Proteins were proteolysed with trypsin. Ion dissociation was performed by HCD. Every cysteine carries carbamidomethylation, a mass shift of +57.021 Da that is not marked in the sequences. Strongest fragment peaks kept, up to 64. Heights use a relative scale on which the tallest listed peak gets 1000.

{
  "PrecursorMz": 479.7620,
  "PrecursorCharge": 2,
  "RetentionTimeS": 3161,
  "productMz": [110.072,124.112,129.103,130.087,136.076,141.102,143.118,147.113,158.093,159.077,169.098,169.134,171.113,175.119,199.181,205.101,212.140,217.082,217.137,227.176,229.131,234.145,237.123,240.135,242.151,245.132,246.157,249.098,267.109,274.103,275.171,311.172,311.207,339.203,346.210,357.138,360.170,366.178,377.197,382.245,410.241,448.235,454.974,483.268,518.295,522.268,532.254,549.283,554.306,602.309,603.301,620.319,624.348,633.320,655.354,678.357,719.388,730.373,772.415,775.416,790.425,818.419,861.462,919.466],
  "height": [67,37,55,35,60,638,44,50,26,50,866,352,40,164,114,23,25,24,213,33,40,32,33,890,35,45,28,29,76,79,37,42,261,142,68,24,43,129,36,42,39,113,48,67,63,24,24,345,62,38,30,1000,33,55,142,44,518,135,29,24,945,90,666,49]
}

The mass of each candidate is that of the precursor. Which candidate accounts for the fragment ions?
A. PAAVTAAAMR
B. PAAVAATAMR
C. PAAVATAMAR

C
b and y ions matched: 10 for A, 11 for B and 13 for C.

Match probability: 99%
Ion assignments:
* 175.12 = y1
* 246.16 = y2
* 377.20 = y3
* 448.24 = y4
* 549.28 = y5
* 620.32 = y6
* 719.39 = y7
* 790.43 = y8
* 861.46 = y9
* 169.10 = b2
* 240.14 = b3
* 339.20 = b4
* 410.24 = b5
* 158.09 = y1-NH3
* 229.13 = y2-NH3
* 360.17 = y3-NH3
* 532.25 = y5-NH3
* 602.31 = y6-H2O
* 772.42 = y8-H2O
* 141.10 = a2
* 212.14 = a3
* 311.21 = a4
* 382.25 = a5
* 143.12 = int(AV-CO)
* 171.11 = int(AV)
* 242.15 = int(AAV)